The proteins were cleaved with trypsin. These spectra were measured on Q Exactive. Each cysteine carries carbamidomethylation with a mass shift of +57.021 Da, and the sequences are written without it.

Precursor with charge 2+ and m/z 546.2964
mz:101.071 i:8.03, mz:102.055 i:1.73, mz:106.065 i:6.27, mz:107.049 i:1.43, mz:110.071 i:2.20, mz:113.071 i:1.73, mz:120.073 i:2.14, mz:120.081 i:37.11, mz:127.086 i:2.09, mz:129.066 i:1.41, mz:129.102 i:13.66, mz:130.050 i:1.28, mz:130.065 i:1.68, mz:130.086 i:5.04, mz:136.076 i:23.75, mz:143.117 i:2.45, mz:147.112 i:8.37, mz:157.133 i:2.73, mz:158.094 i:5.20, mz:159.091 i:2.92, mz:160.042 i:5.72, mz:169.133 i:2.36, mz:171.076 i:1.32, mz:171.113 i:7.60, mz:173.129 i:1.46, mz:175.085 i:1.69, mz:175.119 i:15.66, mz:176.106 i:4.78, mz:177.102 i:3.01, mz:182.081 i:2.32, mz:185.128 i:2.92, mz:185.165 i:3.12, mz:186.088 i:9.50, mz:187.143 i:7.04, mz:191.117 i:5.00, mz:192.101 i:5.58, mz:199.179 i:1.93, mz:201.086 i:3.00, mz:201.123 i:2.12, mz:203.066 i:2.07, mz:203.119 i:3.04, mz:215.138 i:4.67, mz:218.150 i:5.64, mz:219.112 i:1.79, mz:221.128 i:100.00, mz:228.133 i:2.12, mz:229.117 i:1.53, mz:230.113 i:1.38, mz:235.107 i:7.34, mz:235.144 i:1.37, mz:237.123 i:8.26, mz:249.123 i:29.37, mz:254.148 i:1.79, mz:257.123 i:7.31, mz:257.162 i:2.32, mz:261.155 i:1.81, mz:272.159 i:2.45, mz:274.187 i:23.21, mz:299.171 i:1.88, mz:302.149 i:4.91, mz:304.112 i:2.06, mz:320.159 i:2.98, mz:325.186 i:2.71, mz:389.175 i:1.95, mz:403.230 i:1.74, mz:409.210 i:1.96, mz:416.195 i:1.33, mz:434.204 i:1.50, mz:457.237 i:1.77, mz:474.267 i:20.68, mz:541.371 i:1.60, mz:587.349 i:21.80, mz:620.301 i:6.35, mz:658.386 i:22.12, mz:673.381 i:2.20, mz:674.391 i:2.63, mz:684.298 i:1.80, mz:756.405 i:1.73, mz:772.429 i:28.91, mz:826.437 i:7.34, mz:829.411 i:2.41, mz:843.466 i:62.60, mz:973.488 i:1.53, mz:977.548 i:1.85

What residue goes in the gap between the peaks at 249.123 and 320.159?
Between the peaks lies a gap of 71.036, matching alanine (A), for which the residue mass is 71.037.

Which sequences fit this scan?
1) TFANAIAEVR - 0.99

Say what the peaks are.
102.06 = imm(E), 120.08 = imm(F), 157.13 = AI-CO internal, 158.09 = y(1)-NH3, 175.12 = y(1), 185.13 = AI internal, 186.09 = AN internal, 191.12 = FA-CO internal, 201.09 = AE internal, 201.12 = EV-CO internal, 219.11 = FA internal, 221.13 = a(2), 229.12 = EV internal, 249.12 = b(2), 257.12 = ANA internal, 257.16 = y(2)-NH3, 274.19 = y(2), 299.17 = NAI internal, 302.15 = b(3)-H2O, 320.16 = b(3), 403.23 = y(3), 416.20 = b(4)-H2O, 434.20 = b(4), 457.24 = y(4)-NH3, 474.27 = y(4), 587.35 = y(5), 658.39 = y(6), 772.43 = y(7), 826.44 = y(8)-NH3, 843.47 = y(8)

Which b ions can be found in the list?
b2, b3 and b4.

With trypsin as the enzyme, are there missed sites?
None.

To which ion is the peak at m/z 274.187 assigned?
m/z 274.187 is assigned as y(2), that is, the last 2 residues (VR), charge 1+.